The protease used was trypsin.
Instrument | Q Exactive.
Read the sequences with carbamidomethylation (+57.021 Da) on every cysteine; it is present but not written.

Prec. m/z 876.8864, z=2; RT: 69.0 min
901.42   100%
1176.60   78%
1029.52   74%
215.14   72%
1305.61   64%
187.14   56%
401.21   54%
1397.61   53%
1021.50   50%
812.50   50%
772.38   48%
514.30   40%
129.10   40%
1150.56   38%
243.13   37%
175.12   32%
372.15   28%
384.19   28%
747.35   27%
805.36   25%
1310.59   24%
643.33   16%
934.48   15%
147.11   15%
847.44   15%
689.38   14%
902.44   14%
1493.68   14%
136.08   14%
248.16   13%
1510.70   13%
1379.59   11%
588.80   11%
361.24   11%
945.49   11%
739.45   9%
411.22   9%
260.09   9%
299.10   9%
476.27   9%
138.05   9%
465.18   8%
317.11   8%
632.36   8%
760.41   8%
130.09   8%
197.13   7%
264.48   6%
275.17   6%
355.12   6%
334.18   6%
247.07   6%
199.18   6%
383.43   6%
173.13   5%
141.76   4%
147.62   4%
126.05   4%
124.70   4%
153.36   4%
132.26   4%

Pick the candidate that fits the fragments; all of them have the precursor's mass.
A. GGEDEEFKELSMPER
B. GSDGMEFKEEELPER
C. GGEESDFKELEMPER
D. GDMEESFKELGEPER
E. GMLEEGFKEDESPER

It's B: GSDGMEFKEEELPER. The b and y ions that match come to 2 for A, 14 for B, 2 for C, 2 for D and 2 for E.

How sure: 99%
Peaks accounted for: y1 = 175.12 | b3 = 260.09 | b4-H2O = 299.10 | b4 = 317.11 | y3-NH3 = 384.19 | y3 = 401.21 | internal GMEF = 465.18 | y4 = 514.30 | y9²⁺ = 588.80 | y5 = 643.33 | y12²⁺ = 747.35 | y6 = 772.38 | y7 = 901.42 | y8 = 1029.52 | y9 = 1176.60 | y10 = 1305.61 | y12 = 1493.68
Probable co-eluting peptide: EIISCESSSAGGVDTLK [z=2] - y1 = 147.11 | b2 = 243.13 | y3 = 361.24 | y4 = 476.27 | y6 = 632.36 | y7 = 689.38 | y10 = 934.48 | y12 = 1150.56 | y13 = 1310.59 | y14 = 1397.61 | y15 = 1510.70